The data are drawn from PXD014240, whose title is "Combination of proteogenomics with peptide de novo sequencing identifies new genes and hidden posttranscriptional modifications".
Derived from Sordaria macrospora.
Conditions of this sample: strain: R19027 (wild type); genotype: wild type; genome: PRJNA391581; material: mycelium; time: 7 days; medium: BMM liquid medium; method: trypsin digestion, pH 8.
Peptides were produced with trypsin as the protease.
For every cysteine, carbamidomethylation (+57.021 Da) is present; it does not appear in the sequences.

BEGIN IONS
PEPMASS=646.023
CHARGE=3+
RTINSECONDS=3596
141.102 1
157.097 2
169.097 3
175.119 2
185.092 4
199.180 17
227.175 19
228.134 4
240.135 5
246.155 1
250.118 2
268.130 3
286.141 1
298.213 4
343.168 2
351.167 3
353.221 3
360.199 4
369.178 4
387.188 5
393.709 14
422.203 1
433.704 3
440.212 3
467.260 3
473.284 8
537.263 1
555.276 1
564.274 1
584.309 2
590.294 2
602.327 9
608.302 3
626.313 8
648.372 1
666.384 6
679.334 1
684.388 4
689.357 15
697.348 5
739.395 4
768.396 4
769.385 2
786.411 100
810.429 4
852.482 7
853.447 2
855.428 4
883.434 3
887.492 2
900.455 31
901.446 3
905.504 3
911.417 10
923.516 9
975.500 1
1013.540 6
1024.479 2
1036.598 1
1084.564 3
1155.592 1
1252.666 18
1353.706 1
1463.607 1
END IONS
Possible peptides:
- ILAPSTTPAAINPSELNAR: almost certain
PTMs: none
Calculated monoisotopic mass: 1935.0425 Da
Matched intensity: 81%
Protein match: Ribosome-associated complex subunit SSZ1 (SMACR_01370, A0A8S8ZW18)
Species: Sordaria macrospora
Interpreted peaks: 141.102: AP-CO internal; 157.097: PS-CO internal; 169.097: AP internal; 175.119: y1; 185.092: PS internal; 199.180: a2; 227.175: b2; 228.134: IN internal; 240.135: PAA internal; 246.155: y2; 268.130: PST-H2O internal; 286.141: PST internal; 298.213: b3; 343.168: y3-NH3; 360.199: y3; 387.188: PSTT internal; 393.709: y7^2; 467.260: PAAIN internal; 473.284: y4; 555.276: PSTTPA internal; 584.309: y5-H2O; 602.327: y5; 666.384: b7-H2O; 684.388: b7; 689.357: y6; 768.396: y7-H2O; 769.385: y7-NH3; 786.411: y7; 852.482: b9; 883.434: y8-NH3; 900.455: y8; 905.504: b10-H2O; 923.516: b10; 1013.540: y9; 1036.598: b11; 1084.564: y10; 1155.592: y11; 1252.666: y12; 1353.706: y13